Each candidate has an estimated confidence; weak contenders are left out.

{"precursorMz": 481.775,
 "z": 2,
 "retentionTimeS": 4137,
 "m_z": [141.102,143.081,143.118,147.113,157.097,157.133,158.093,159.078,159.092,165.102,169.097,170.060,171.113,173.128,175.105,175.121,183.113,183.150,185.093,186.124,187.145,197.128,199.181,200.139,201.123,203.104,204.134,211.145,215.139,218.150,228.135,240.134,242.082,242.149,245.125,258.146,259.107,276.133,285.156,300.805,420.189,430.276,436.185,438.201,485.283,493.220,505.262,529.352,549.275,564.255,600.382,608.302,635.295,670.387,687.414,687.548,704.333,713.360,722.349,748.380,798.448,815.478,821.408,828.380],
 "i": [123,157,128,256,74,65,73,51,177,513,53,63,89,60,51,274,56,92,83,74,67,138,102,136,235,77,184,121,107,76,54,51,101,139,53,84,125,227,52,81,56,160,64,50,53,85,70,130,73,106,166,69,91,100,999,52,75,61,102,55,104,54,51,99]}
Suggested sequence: FQSAVAALR, 0.99
Mods: none
Cleavages seen: 6 of 8
Protein match: Serine hydroxymethyltransferase (Shmt1, Q6TXG7)
Species: Rattus norvegicus
Residues the ladder does not order: A6-L8
Fragment annotation:
  158.093 y1-NH3
  175.121 y1
  240.134 internal SAV-H2O
  242.149 internal AVA
  258.146 internal SAV
  259.107 b2-NH3
  276.133 b2
  430.276 y4
  529.352 y5
  600.382 y6
  670.387 y7-NH3
  687.414 y7
  798.448 y8-NH3
  815.478 y8

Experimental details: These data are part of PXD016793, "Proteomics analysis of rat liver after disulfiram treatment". Material from Rattus norvegicus was analysed. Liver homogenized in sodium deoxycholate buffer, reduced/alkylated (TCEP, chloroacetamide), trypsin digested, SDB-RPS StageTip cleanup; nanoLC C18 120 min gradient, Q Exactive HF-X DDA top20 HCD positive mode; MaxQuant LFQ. Recorded for this sample: strain: Sprague-Dawley; material: liver; treatment: none (standard diet alone); dose: 0 mg/kg body weight; medium: standard diet; time: 12 weeks. Cleavage enzyme: trypsin. Precursor fragmentation: HCD.